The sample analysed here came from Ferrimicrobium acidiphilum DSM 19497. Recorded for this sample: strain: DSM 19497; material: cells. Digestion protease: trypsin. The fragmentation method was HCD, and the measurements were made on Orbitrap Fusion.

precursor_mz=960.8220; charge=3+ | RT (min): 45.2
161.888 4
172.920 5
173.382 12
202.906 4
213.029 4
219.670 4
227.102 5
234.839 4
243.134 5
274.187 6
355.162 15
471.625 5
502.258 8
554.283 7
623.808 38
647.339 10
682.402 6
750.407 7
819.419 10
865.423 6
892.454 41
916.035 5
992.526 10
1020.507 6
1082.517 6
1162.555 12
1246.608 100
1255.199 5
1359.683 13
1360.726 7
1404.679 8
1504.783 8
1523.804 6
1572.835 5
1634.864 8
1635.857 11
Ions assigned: 227.102 -> internal EP, 243.134 -> b2, 274.187 -> y2, 355.162 -> internal PEQ, 554.283 -> b5, 623.808 -> y11^2+, 892.454 -> y8, 992.526 -> b9, 1020.507 -> y9, 1246.608 -> y11, 1359.683 -> y12, 1404.679 -> b13-H2O, 1634.864 -> b15, 1635.857 -> b15 13C
Call: IEPVDPIDIDLDSVIPEQPTAAYDVR
Confidence in the match: 90%
Formula: C128H202N30O45
Monoisotopic mass: 2879.4440 Da
Precursor mass error: +0.0 ppm
Explained intensity: 65%
Bond coverage: 8 of 25
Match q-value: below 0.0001
Taxon: Ferrimicrobium acidiphilum
Residues whose order the peaks leave open: I1-E2, P3-D5, P6-I9, D10-V14, P16-E17, P19-D24, V25-R26